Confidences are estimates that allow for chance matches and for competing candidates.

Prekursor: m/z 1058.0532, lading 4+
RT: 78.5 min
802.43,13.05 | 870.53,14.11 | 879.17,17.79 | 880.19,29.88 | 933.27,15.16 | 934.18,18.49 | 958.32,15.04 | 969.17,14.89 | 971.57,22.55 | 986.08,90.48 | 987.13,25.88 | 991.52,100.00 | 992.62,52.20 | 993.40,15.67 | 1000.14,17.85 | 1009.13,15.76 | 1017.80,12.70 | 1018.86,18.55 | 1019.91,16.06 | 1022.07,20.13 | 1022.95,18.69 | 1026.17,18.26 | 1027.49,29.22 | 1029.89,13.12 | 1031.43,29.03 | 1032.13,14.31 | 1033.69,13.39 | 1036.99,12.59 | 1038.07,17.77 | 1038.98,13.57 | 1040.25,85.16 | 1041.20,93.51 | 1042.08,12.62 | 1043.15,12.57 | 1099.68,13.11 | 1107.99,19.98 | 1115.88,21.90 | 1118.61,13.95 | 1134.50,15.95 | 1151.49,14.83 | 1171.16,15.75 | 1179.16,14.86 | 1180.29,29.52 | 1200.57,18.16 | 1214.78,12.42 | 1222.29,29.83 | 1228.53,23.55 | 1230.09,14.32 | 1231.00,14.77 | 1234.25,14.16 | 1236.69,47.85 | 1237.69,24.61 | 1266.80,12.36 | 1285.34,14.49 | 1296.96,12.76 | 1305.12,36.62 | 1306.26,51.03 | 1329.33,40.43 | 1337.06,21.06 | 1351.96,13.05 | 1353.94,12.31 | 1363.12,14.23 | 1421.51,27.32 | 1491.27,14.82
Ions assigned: 1000.14 = y19(2+), 1214.78 = y23(2+), 1009.13 = b18(2+), 1180.29 = b21(2+) +TIQ, 1236.69 = b22(2+) +L, 1285.34 = b23(2+) +P, 802.43 = b8-H2O
Best match: LAVSNATYIKPWC[Carbamidomethyl]PTVQSTIQLPTGISQISDQTVDVAAR
Chance of being right: 60%
Other contenders: something unlisted (prob. 40%)
Observed mass: 4228.184 Da

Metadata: The protease here was trypsin. Fragmentation method: CID. Fragment tolerance: 0.5 m/z.